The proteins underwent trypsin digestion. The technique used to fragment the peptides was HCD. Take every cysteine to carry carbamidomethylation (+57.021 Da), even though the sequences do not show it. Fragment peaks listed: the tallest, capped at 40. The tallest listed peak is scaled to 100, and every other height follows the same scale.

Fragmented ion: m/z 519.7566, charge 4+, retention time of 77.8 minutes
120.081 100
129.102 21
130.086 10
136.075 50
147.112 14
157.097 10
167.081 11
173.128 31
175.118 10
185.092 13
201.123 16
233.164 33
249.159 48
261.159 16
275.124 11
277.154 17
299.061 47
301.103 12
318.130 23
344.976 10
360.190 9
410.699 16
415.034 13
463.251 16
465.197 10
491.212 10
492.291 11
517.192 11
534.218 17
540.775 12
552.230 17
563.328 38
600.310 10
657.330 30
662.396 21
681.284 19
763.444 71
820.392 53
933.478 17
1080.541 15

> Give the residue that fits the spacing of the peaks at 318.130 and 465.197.
Peak-to-peak difference 147.067; matches phenylalanine (F), residue mass 147.068.

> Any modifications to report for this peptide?
The answer is yes: carbamylation on the N-terminus.

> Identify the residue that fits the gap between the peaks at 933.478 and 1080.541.
The distance between the peaks is 147.063, which fits the residue mass of phenylalanine (F), 147.068.

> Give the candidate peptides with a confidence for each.
(+43.01)-HHFSFPSIFIYGHTASGK, probability 99%

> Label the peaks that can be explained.
120.08	immonium F
129.10	y1-H2O
130.09	y1-NH3
136.08	immonium Y
147.11	y1
157.10	int. PS-CO
167.08	int. PS-H2O
173.13	int. SI-CO
185.09	int. PS
201.12	int. SI
233.16	int. IF-CO
249.16	int. IY-CO
261.16	int. IF
277.15	int. IY
318.13	b2
410.70	y8 2+
463.25	y5
465.20	b3
534.22	b4-H2O
540.78	y10 2+
552.23	b4
600.31	y6
657.33	y7
681.28	b5-H2O
820.39	y8
933.48	y9
1080.54	y10

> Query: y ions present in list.
y1, y5, y6, y7, y8, y9 and y10.

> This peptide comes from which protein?
Origin recognition complex subunit 5 (ORC5, O43913), residues 26 to 43.

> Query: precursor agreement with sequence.
The error is -1.9 ppm, given a calculated m/z of 519.7576.

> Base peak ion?
m/z 120.081 is due to immonium F, that is, the immonium ion of phenylalanine.